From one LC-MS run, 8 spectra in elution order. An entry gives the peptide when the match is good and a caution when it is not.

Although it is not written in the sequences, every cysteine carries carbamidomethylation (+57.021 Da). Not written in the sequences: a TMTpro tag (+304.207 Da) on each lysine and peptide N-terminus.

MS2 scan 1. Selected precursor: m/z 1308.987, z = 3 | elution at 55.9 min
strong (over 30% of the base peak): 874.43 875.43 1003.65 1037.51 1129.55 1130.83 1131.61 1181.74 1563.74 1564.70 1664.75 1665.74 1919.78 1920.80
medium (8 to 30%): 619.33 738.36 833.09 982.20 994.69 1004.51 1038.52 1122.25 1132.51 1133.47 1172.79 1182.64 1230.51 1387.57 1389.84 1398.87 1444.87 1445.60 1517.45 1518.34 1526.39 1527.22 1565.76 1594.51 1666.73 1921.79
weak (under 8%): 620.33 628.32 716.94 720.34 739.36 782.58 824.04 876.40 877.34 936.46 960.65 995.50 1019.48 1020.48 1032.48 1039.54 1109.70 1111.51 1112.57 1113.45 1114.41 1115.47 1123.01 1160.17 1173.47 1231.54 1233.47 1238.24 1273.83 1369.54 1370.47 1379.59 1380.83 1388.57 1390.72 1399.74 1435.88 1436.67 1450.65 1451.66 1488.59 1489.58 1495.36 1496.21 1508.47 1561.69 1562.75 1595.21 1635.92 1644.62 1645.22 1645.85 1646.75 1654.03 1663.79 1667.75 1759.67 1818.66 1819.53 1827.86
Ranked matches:
* SGTSTPTTPGSTAITPGTPPSYSSR(cit)TPGTPGTPSYPR [highly likely, 90%]
Elemental formula: C163[13C]7H267N43[15N]2O61
Theoretical neutral mass: 3923.9350 Da
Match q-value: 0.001
From protein: Microtubule-associated protein 2 (MAP2, P11137)
Ion assignments:
m/z 619.33: y5
m/z 874.43: y8
m/z 1032.48: y10
m/z 1129.55: y11
m/z 1230.51: y12
m/z 1387.57: y13
m/z 1561.69: y15
m/z 1003.65: y19++
m/z 1130.83: y22++
m/z 1181.74: y23++
m/z 1238.24: y24++
m/z 1273.83: y25++
m/z 1444.87: y29++
m/z 1495.36: y30++
m/z 738.36: b5
m/z 936.46: b7
m/z 1037.51: b8
m/z 1379.59: b12
m/z 1450.65: b13
m/z 1563.74: b14
m/z 1664.75: b15
m/z 833.09: b15++
m/z 960.65: b18++
m/z 1398.87: b26++
m/z 1526.39: b29++
m/z 1654.03: b32++
m/z 1111.51: y11-H2O
m/z 994.69: y19-H2O++
m/z 1122.25: y22-H2O++
m/z 1019.48: b8-H2O
m/z 1389.84: b26-H2O++
m/z 1517.45: b29-H2O++
m/z 1594.51: y32++ or b31-H2O++
m/z 620.33: y5 isotope
m/z 739.36: b5 isotope
m/z 875.43: y8 isotope
m/z 1020.48: b8-H2O isotope
m/z 1038.52: b8 isotope
m/z 1231.54: y12 isotope
m/z 1388.57: y13 isotope
m/z 1451.66: b13 isotope
m/z 1564.70: b14 isotope
m/z 1665.74: b15 isotope

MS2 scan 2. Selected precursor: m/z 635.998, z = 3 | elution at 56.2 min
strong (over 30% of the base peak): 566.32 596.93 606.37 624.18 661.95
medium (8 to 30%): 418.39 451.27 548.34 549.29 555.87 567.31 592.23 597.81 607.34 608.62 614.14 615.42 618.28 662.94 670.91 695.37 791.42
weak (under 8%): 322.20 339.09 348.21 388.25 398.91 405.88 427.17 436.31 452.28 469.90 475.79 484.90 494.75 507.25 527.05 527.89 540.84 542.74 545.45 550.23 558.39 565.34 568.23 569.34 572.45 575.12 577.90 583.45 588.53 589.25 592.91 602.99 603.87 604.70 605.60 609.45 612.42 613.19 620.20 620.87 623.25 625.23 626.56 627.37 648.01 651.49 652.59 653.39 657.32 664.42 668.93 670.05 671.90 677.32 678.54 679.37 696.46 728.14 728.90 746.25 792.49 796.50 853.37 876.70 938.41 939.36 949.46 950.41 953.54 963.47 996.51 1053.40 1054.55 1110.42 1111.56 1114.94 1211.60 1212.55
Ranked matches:
* LMIEM(ox)DGTEN(deam)K [almost certain, 99%]
Elemental formula: C68[13C]14H138N14[15N]4O28S2
Theoretical neutral mass: 1904.9720 Da
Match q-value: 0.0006
From protein: Alpha-enolase (ENO1, P06733)
Ion assignments:
m/z 451.27: y1
m/z 566.32: y2
m/z 695.37: y3
m/z 853.37: y5
m/z 427.17: y5++
m/z 679.37: y9++
m/z 791.42: b4
m/z 938.41: b5
m/z 1053.40: b6
m/z 1110.42: b7
m/z 555.87: b7++
m/z 1211.60: b8
m/z 606.37: b8++
m/z 670.91: b9++
m/z 548.34: y2-H2O
m/z 677.32: y3-H2O
m/z 661.95: b9-H2O++
m/z 418.39: b1 or y5-H2O++
m/z 549.29: b2 or y2-NH3
m/z 452.28: y1 isotope
m/z 567.31: y2 isotope
m/z 696.46: y3 isotope
m/z 792.49: b4 isotope
m/z 939.36: b5 isotope
m/z 1054.55: b6 isotope
m/z 1111.56: b7 isotope
m/z 1212.55: b8 isotope

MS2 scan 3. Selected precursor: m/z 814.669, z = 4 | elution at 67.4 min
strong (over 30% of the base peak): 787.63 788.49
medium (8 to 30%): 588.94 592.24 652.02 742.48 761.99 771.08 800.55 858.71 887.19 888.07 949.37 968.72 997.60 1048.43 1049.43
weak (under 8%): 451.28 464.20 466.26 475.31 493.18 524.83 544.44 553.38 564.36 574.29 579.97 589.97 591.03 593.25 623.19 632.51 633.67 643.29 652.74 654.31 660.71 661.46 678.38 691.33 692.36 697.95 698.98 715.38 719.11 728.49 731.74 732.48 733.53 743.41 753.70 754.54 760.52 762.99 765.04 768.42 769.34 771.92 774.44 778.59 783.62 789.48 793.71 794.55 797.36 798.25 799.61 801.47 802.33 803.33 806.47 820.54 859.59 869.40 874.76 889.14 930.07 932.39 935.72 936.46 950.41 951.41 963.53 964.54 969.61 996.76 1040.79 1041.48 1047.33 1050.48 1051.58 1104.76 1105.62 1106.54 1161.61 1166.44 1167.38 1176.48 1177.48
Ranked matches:
* AENNSEVGASGYGVPGPTWDR(cit)GANLK [about even, 45%]
* AENNSEVGASGYGVPGPTWDRGAN(deam)LK [less likely, 30%]
Too few site-determining ions to place the modification firmly.
Ion assignments, assuming the first:
m/z 451.28: y1
m/z 564.36: y2
m/z 678.38: y3
m/z 806.47: y5
m/z 963.53: y6
m/z 858.71: y13++
m/z 887.19: y14++
m/z 968.72: y15++
m/z 949.37: b6
m/z 1048.43: b7
m/z 1105.62: b8
m/z 1176.48: b9
m/z 588.94: b9++
m/z 742.48: b12++
m/z 771.08: b13++
m/z 761.99: b13-H2O++
m/z 950.41: b6 isotope
m/z 1049.43: b7 isotope
m/z 1106.54: b8 isotope
m/z 1177.48: b9 isotope

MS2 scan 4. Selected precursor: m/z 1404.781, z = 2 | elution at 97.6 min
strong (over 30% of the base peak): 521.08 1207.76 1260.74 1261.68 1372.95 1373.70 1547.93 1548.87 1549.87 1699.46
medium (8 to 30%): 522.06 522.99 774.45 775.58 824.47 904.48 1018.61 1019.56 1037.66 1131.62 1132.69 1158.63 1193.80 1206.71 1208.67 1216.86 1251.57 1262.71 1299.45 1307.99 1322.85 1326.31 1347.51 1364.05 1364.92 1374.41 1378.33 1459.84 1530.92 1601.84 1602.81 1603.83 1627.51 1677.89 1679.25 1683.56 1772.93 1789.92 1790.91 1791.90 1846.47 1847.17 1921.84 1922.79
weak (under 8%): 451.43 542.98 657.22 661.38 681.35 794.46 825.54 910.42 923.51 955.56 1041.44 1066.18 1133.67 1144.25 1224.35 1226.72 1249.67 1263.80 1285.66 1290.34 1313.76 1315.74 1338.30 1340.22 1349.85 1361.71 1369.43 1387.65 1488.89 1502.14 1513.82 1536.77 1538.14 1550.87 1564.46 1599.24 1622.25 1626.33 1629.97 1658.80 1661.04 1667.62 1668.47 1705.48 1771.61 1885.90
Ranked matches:
* VSVAIEDLEPEN(deam)GILELETK at M+1 [highly likely, 85%]
Elemental formula: C112[13C]14H209N23[15N]4O43
Theoretical neutral mass: 2806.5349 Da
From protein: A-kinase anchor protein 12 (AKAP12, Q02952)
Ion assignments:
m/z 451.43: y1
m/z 681.35: y3
m/z 794.46: y4
m/z 923.51: y5
m/z 1206.71: y8
m/z 1547.93: y11
m/z 1789.92: y13
m/z 661.38: b4
m/z 1018.61: b7
m/z 1131.62: b8
m/z 1260.74: b9
m/z 1601.84: b12
m/z 1658.80: b13
m/z 1530.92: y11-NH3
m/z 1772.93: y13-NH3
m/z 1193.80: y19-H2O++
m/z 774.45: b5 or y11++
m/z 1261.68: b9 isotope

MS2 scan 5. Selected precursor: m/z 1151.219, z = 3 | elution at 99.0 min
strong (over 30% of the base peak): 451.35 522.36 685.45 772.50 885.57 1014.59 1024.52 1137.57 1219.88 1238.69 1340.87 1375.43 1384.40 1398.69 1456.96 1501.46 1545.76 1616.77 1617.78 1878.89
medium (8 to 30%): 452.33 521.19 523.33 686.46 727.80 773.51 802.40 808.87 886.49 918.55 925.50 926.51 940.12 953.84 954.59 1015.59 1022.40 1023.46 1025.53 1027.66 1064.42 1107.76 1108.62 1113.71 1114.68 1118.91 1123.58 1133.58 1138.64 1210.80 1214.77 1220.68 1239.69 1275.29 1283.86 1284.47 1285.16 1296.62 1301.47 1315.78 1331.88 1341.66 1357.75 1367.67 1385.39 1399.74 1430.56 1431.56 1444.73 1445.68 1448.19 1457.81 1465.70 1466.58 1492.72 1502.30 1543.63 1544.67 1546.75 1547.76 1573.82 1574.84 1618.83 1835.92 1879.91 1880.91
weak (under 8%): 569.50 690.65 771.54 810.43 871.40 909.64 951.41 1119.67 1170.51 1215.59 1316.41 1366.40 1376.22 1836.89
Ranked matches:
* FDENDVITCFAN(deam)FESDEVELSYAK [highly likely, 90%]
Elemental formula: C141[13C]14H229N29[15N]4O53S
Theoretical neutral mass: 3450.6310 Da
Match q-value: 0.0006
From protein: Heterogeneous nuclear ribonucleoprotein U (HNRNPU, Q00839)
Ion assignments:
m/z 451.35: y1
m/z 522.36: y2
m/z 685.45: y3
m/z 772.50: y4
m/z 885.57: y5
m/z 1014.59: y6
m/z 1113.71: y7
m/z 1357.75: y9
m/z 1444.73: y10
m/z 1573.82: y11
m/z 1835.92: y13
m/z 918.55: y13++
m/z 1027.66: y15++
m/z 1107.76: y16++
m/z 1214.77: y18++
m/z 810.43: b4
m/z 925.50: b5
m/z 1024.52: b6
m/z 1137.57: b7
m/z 569.50: b7++
m/z 1238.69: b8
m/z 1398.69: b9
m/z 1545.76: b10
m/z 1616.77: b11
m/z 1878.89: b13
m/z 940.12: b13++
m/z 1219.88: b18++
m/z 1340.87: b20++
m/z 1384.40: b21++
m/z 1465.70: b22++
m/z 1501.46: b23++
m/z 909.64: y13-H2O++
m/z 1275.29: b19-H2O++
m/z 1375.43: b21-H2O++
m/z 1456.96: b22-H2O++
m/z 523.33: y2 isotope
m/z 686.46: y3 isotope
m/z 773.51: y4 isotope
m/z 886.49: y5 isotope
m/z 926.51: b5 isotope
m/z 1015.59: y6 isotope
m/z 1025.53: b6 isotope
m/z 1138.64: b7 isotope
m/z 1239.69: b8 isotope
m/z 1399.74: b9 isotope
m/z 1445.68: y10 isotope
m/z 1546.75: b10 isotope
m/z 1574.84: y11 isotope
m/z 1617.78: b11 isotope
m/z 1836.89: y13 isotope
m/z 1879.91: b13 isotope

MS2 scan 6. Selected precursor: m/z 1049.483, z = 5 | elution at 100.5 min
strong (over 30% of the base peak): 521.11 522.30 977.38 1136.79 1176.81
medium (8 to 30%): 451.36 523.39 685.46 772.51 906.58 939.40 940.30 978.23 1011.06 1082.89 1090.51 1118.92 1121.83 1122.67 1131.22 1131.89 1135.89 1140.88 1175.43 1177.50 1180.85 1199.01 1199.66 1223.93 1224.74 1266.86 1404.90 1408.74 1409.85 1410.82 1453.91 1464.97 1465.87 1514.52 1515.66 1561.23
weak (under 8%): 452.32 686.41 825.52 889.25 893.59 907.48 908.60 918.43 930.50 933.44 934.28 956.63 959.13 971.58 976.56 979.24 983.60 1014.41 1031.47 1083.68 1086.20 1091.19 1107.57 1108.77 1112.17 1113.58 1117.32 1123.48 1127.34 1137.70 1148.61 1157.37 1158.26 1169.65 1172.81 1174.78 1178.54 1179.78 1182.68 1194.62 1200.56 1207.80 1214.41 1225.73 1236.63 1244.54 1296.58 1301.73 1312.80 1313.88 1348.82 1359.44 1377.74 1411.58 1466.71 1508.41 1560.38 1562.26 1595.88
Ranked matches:
* TCNCETEDYGEKFDEN(deam)DVITCFANFESDEVELSYAK at M+1 [more likely than not, 65%]
* TCN(deam)CETEDYGEKFDENDVITCFAN(deam)FESDEVELSYAK [less likely, 15%]
Ion assignments, assuming the first:
m/z 451.36: y1
m/z 685.46: y3
m/z 772.51: y4
m/z 1113.58: y7
m/z 1199.66: b7
m/z 1408.74: b18++
m/z 1464.97: b19++
m/z 1595.88: b21++
m/z 1296.58: b8-H2O
m/z 452.32: y1 isotope
m/z 686.41: y3 isotope
m/z 1200.56: b7 isotope

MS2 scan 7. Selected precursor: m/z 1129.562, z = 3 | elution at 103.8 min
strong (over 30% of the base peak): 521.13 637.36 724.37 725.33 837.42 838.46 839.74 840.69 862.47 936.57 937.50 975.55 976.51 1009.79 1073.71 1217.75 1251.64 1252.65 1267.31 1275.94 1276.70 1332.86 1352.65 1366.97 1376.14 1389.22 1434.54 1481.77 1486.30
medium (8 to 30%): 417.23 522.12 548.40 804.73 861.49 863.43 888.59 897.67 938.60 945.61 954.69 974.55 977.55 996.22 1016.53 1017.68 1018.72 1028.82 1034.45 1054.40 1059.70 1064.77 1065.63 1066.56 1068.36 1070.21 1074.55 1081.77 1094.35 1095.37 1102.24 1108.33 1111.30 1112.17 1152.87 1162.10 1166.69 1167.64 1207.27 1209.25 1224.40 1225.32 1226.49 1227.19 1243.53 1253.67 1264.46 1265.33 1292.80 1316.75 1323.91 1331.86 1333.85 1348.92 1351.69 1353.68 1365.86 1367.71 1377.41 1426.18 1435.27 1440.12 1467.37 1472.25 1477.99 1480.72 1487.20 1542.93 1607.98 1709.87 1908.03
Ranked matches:
* N(deam)NQSIIFENNQADLENATEVLSGYLER [about even, 55%]
* NN(deam)QSIIFENNQADLENATEVLSGYLER [less likely, 30%]
* NNQ(deam)SIIFENNQADLENATEVLSGYLER [less likely, 5%]
Too few site-determining ions to place the modification firmly.
From protein: E3 ubiquitin-protein ligase ARIH1 (ARIH1, Q9Y4X5)
Ion assignments, assuming the first:
m/z 417.23: y3
m/z 637.36: y5
m/z 724.37: y6
m/z 837.42: y7
m/z 936.57: y8
m/z 1065.63: y9
m/z 1166.69: y10
m/z 1351.69: y12
m/z 1480.72: y13
m/z 1908.03: y17
m/z 954.69: y17++
m/z 862.47: b5
m/z 975.55: b6
m/z 1251.64: b8
m/z 897.67: b13++
m/z 1018.72: b15++
m/z 1111.30: b17++
m/z 1275.94: b20++
m/z 1376.14: b22++
m/z 1059.70: y19-H2O++
m/z 888.59: b13-H2O++
m/z 1009.79: b15-H2O++
m/z 1102.24: b17-H2O++
m/z 1366.97: b22-H2O++
m/z 725.33: y6 isotope
m/z 863.43: b5 isotope
m/z 937.50: y8 isotope
m/z 976.51: b6 isotope
m/z 1066.56: y9 isotope
m/z 1167.64: y10 isotope
m/z 1481.77: y13 isotope

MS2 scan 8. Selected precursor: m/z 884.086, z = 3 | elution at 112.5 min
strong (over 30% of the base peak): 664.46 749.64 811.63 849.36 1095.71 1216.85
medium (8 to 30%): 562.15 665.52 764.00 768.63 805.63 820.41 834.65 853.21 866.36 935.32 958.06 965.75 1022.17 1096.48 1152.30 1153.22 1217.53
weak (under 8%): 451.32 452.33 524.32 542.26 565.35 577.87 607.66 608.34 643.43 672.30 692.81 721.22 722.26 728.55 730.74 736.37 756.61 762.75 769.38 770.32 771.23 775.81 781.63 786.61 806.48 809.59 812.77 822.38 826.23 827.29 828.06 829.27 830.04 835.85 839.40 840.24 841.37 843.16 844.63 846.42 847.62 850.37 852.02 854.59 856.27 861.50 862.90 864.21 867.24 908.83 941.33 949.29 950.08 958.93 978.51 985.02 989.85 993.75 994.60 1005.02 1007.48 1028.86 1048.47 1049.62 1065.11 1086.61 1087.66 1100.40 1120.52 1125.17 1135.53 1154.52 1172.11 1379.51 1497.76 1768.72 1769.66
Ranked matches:
* FLVPDMM(ox)DDICQEQFLELS [more likely than not, 80%]
* FLVPDM(ox)MDDICQEQFLELS [less likely, 5%]
Too few site-determining ions to place the modification firmly.
From protein: KH domain-containing, RNA-binding, signal transduction-associated protein 1 (KHDRBS1, Q07666)
Ion assignments, assuming the first:
m/z 608.34: y5
m/z 736.37: y6
m/z 452.33: b1
m/z 565.35: b2
m/z 664.46: b3
m/z 1007.48: b6
m/z 1154.52: b7
m/z 1497.76: b10
m/z 749.64: b10++
m/z 958.06: b13++
m/z 1022.17: b14++
m/z 1095.71: b15++
m/z 1152.30: b16++
m/z 1216.85: b17++
m/z 820.41: b11-H2O++
m/z 665.52: b3 isotope

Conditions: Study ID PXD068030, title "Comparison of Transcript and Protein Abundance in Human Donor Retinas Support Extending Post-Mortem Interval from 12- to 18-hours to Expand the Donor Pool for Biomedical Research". The sample was prepared from Homo sapiens. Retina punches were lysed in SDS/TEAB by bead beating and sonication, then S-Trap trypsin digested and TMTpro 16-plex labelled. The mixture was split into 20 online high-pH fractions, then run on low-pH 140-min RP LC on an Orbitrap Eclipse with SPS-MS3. Sample details: material: retina (macular punch inferior to fovea); mixed in multiplex: post-mortem interval 12 h and 18 h, 7 donors; fraction: high pH fraction 22% acetonitrile. The protease used was trypsin. The peptide ions were fragmented by CID; the mass spectrometer was Orbitrap Eclipse. Fragment tolerance: 0.5 m/z.